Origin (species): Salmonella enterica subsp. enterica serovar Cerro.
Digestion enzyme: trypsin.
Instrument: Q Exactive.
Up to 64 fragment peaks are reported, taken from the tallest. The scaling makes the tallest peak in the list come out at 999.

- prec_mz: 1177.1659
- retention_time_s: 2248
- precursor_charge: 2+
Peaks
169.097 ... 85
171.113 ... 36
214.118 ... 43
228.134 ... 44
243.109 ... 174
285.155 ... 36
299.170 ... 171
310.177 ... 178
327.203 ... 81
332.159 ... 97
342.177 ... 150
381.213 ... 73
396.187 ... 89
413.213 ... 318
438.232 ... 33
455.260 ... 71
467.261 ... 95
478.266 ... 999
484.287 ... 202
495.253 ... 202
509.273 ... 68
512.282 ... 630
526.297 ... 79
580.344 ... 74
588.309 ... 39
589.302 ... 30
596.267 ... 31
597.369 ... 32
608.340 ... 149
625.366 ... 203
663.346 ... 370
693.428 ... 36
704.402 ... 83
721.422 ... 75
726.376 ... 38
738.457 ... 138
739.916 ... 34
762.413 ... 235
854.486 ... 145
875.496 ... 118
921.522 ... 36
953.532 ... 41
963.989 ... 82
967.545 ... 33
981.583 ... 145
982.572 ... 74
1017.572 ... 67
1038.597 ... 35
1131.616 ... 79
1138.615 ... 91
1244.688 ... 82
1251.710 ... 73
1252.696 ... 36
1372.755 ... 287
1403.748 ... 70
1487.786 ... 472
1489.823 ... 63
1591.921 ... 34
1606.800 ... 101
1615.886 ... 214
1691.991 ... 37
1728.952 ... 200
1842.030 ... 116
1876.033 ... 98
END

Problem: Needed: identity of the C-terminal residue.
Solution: Lysine, written K.

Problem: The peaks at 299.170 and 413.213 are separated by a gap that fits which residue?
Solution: The interval measures 114.043 and matches asparagine (N), residue mass 114.043.

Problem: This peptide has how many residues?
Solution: Residues: 23.

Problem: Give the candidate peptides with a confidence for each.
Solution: AVQNVILKN(+0.98)GALNAAIVGQPAYK
Assignment confidence: 99%

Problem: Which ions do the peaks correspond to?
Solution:
ion	m/z
int PA	169.097
b2	171.113
int NV	214.118
int VQ	228.134
int QN	243.109
int VGQ	285.155
b3	299.170
y2	310.177
int NVI	327.203
int PAY	332.159
int VQN	342.177
y3	381.213
b4-NH3	396.187
b4	413.213
int QNVI	455.260
y4	478.266
a5	484.287
b5-NH3	495.253
b5	512.282
y5-NH3	589.302
a6	597.369
b6-NH3	608.340
b6	625.366
y6	663.346
b14^2	704.402
b7-NH3	721.422
b7	738.457
b15^2	739.916
y7	762.413
y8	875.496
y18^2	921.522
b9	981.583
y10	1017.572
b10	1038.597
y11	1131.616
y12	1244.688
y14	1372.755
y15	1487.786
b16	1591.921
y16	1615.886
y17	1728.952
y18	1842.030

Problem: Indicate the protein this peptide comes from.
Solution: Aldehyde-alcohol dehydrogenase (adhE, A0A2T9QFM1), residues 281 to 303; the same sequence is also encoded elsewhere (other genes: 1).

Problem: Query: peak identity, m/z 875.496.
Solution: At m/z 875.496: y8, corresponding to the last 8 residues (IVGQPAYK), charge 1+.